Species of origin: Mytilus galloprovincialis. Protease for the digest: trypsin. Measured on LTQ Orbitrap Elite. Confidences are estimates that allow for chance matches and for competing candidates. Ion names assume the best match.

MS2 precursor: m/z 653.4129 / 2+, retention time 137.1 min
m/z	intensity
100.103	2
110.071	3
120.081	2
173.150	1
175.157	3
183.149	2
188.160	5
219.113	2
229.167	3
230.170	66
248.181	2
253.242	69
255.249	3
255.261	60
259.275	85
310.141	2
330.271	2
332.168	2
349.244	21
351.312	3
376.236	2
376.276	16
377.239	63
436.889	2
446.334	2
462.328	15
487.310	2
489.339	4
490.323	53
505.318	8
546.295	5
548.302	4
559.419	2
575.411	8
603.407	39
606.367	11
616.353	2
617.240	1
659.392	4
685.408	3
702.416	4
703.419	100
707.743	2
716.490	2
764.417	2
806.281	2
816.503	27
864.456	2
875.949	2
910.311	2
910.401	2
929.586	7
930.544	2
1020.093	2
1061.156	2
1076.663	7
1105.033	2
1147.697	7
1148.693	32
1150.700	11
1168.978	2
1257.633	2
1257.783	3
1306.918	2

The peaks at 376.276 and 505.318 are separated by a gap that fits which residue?
The distance between the peaks is 129.042, which fits the residue mass of glutamate (E), 129.043.

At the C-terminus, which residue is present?
Lysine, symbol K.

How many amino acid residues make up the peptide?
The peptide has 7 residues.

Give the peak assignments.
y1 = 376.276 | y2 = 505.318 | y3 = 606.367 | y4 = 703.419 | y5 = 816.503 | y6 = 929.586 | b1 = 377.239 | b2 = 490.323 | b3 = 603.407 | b6 = 930.544 | y2-H2O = 487.310 | y4-H2O = 685.408 | a1 = 349.244 | a2 = 462.328 | a3 = 575.411 | Imm-F = 120.081 | whole tag = 230.170

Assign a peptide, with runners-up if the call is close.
{"(tmt)-FILPTEK(tmt)": 0.99}

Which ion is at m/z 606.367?
m/z: 606.367 | Ion: y3 | Description: the last 3 residues (TEK), charge 1+

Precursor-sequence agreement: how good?
The deviation from the calculated m/z of 653.4128 is +0.2 ppm.

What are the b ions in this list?
b1, b2, b3 and b6.